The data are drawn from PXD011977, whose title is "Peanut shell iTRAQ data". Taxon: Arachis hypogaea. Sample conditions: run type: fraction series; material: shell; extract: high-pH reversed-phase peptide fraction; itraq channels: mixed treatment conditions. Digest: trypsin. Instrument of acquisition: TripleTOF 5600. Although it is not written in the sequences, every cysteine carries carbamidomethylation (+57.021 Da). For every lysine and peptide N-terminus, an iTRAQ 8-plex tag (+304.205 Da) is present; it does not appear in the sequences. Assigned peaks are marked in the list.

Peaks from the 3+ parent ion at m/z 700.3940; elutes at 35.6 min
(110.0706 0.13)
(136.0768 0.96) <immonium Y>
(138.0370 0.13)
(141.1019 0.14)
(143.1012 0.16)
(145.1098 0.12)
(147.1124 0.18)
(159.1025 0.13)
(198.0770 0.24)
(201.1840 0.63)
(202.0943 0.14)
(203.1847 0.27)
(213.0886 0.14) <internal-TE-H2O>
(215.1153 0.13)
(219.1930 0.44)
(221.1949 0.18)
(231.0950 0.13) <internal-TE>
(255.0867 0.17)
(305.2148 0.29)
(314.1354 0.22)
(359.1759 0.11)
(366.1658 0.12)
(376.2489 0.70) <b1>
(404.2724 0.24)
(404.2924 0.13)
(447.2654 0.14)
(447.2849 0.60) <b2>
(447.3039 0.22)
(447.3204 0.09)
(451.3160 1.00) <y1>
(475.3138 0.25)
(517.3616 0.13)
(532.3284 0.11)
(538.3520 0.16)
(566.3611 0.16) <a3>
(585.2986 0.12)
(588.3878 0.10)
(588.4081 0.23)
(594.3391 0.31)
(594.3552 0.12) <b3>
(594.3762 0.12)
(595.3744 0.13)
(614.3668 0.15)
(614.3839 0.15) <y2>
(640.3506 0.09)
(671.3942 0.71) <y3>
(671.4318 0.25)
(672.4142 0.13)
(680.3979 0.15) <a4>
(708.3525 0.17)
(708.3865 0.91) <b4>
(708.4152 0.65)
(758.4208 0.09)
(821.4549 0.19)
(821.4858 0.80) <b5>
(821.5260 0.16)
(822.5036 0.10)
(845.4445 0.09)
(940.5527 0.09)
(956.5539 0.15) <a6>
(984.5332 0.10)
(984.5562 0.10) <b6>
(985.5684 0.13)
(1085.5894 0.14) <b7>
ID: AAFNLYTETLGYK
Posterior probability: 0.99
Error: +2.0 ppm | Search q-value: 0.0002 | Taxon: Arachis hypogaea | Order taken from the database: E8-L10